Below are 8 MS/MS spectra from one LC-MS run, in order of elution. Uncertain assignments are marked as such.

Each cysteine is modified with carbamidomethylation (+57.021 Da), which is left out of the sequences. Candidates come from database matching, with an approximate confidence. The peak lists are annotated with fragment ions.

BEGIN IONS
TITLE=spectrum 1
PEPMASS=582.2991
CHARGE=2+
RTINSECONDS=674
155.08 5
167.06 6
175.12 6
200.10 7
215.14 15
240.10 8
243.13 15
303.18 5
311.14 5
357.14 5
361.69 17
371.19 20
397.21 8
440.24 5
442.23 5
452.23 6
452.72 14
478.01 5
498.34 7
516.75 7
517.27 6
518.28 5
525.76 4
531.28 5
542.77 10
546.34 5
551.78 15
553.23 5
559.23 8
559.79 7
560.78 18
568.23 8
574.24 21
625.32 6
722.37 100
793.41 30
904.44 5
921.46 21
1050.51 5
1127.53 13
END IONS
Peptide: no peptide assigned

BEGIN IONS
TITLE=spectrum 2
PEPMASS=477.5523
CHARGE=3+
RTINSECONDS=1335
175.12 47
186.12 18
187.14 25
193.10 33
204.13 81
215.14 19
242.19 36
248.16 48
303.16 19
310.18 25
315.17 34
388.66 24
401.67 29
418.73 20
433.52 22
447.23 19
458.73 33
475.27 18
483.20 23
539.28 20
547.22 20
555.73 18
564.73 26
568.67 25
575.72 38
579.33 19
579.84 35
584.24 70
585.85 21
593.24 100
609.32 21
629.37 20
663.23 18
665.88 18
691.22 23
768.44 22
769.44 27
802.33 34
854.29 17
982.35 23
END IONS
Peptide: unassigned

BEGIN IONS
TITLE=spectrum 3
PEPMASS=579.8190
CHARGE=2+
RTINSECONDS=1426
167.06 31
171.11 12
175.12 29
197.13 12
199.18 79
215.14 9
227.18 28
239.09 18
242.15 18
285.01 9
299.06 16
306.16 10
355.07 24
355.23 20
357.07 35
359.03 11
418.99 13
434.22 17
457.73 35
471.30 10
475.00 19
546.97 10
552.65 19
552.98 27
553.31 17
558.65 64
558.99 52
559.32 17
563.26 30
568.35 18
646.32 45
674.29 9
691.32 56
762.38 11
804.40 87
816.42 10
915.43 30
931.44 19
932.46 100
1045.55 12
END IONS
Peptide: none found

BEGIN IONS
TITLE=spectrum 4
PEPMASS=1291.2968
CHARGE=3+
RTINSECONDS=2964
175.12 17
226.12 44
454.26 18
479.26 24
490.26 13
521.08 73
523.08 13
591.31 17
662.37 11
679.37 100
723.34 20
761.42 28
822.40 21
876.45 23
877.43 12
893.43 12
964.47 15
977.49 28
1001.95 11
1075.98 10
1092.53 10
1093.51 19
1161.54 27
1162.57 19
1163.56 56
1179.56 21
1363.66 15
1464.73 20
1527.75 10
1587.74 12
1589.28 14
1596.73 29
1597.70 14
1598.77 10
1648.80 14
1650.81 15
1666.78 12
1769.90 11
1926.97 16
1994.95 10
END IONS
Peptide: unassigned

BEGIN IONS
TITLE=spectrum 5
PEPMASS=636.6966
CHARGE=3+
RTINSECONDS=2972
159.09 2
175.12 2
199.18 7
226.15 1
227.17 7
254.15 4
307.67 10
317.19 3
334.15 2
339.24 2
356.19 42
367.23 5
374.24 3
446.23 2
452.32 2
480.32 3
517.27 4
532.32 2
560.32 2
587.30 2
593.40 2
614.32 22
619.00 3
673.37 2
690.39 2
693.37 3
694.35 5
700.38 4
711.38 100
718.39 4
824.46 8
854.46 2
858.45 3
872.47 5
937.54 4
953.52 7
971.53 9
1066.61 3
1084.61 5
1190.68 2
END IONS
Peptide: none found

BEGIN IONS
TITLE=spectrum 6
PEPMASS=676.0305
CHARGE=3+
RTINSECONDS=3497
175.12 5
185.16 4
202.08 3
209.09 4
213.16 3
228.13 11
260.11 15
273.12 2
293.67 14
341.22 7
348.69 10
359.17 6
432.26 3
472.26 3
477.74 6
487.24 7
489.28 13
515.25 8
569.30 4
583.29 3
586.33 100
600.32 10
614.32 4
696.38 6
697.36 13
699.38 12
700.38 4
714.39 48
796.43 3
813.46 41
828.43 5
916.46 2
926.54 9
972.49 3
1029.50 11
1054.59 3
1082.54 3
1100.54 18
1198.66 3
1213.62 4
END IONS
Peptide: not identified

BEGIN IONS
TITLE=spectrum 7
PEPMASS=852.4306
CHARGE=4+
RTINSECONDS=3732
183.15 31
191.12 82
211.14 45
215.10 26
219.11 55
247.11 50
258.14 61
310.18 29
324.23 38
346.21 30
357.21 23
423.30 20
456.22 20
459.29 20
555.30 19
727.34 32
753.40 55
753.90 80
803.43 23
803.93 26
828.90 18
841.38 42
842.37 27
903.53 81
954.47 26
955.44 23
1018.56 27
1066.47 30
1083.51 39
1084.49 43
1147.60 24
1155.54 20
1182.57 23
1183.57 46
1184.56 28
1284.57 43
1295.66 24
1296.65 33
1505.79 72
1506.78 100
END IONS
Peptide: unidentified

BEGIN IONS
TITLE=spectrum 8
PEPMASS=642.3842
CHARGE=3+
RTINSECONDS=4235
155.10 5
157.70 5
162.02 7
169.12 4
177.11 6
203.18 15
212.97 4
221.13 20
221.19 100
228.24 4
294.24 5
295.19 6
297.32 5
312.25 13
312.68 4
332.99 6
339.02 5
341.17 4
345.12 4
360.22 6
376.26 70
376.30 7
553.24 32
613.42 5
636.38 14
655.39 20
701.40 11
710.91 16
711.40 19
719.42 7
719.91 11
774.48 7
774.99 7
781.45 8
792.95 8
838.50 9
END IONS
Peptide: no reliable match

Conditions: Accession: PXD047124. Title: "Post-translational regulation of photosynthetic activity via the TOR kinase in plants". Biological source: Nicotiana benthamiana. Sample details: material: leaf. The peptides result from digestion with trypsin. Precursors were fragmented using HCD; instrument: Q Exactive.